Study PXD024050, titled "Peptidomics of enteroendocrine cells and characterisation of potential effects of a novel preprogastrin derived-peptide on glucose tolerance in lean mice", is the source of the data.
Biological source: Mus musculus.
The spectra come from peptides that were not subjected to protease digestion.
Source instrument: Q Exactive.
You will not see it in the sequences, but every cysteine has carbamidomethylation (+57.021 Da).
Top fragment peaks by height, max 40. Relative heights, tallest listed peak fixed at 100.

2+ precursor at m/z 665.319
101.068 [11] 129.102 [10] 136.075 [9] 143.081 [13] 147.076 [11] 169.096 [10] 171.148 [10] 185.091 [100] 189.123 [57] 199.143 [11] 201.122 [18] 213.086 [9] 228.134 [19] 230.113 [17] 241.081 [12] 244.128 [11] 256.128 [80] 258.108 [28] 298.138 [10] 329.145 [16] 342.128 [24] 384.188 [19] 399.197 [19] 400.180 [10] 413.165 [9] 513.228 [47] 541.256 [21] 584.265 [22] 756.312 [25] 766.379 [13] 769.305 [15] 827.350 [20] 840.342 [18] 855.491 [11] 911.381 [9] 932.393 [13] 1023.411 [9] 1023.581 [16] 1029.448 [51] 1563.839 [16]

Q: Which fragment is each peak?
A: 143.081 int AA; 171.148 int VV-28; 185.091 b(2); 189.123 y(2); 199.143 int VV; 228.134 a(3); 230.113 int QE-28; 256.128 b(3); 258.108 int QE; 329.145 int AQE; 384.188 b(4); 400.180 int AAQE; 513.228 b(5); 584.265 b(6); 756.312 b(8); 827.350 b(9)

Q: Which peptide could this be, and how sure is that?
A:
1. [+42.0106]-AAAQEADGAGSAVVA - 99%

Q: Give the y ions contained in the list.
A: y2.

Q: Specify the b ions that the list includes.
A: b2, b3, b4, b5, b6, b8 and b9.

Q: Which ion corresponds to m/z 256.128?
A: m/z 256.128: b(3), the first 3 residues (AAA), charge 1+.